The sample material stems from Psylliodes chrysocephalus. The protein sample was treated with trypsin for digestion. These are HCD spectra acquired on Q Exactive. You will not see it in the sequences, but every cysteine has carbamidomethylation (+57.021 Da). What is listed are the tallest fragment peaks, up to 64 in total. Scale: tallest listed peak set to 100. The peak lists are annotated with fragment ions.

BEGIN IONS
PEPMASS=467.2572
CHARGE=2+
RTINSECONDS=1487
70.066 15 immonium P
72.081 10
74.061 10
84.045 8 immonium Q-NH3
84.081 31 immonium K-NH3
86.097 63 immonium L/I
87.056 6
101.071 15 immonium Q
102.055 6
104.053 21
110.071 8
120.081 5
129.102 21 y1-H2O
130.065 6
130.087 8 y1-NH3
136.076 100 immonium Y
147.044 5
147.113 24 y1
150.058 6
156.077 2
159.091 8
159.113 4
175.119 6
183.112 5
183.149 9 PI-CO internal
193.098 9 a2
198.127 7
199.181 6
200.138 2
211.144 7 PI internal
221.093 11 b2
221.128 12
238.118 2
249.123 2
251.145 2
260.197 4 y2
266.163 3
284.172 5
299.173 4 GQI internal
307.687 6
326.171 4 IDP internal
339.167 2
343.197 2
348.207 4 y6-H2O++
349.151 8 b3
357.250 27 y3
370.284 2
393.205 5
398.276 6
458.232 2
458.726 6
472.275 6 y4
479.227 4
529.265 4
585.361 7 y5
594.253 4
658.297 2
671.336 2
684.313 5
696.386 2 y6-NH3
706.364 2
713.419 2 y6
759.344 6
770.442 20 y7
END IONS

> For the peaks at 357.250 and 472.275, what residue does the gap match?
Gap of 115.025 observed, consistent with residue mass 115.027 for aspartate (D).

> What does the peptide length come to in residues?
Peptide length = 8 residues.

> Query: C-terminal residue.
That is lysine (K).

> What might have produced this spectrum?
YGQIDPIK
Estimated probability: 0.99